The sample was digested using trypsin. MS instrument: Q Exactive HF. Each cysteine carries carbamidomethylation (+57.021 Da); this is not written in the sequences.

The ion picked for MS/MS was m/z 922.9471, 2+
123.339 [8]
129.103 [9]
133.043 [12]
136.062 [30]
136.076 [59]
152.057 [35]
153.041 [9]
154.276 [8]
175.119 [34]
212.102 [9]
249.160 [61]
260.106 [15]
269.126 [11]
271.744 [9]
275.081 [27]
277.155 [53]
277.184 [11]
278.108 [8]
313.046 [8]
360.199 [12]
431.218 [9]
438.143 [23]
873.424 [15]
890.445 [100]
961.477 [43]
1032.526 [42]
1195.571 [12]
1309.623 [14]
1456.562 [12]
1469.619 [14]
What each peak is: {"y(8)": 890.445, "a(2)": 249.160, "immonium Y": 136.076, "b(2)": 277.155, "y(9)": 961.477, "y(10)": 1032.526, "y(1)": 175.119, "CN internal": 275.081, "CNY internal": 438.143, "VC internal": 260.106, "y(8)-NH3": 873.424, "y(12)": 1309.623, "y(3)": 360.199, "y(11)": 1195.571, "immonium C(cam)": 133.043, "PGN internal": 269.126}
What it could be:
  YLVCNYAAPGNYVGQR (confidence 90%)
Modified residues: only the fixed ones
Elemental formula: C82H121N23O24S
Theoretical neutral mass: 1843.8676 Da
Error: +6.6 ppm
Matched intensity: 75%
Bonds covered: 8 of 15
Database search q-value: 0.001
From protein: Lipoprotein (PROFUN_01325, A0A2P6NZT6)
Position in protein: 162-177
Species: Planoprotostelium fungivorum
Observed mass: 1843.880 Da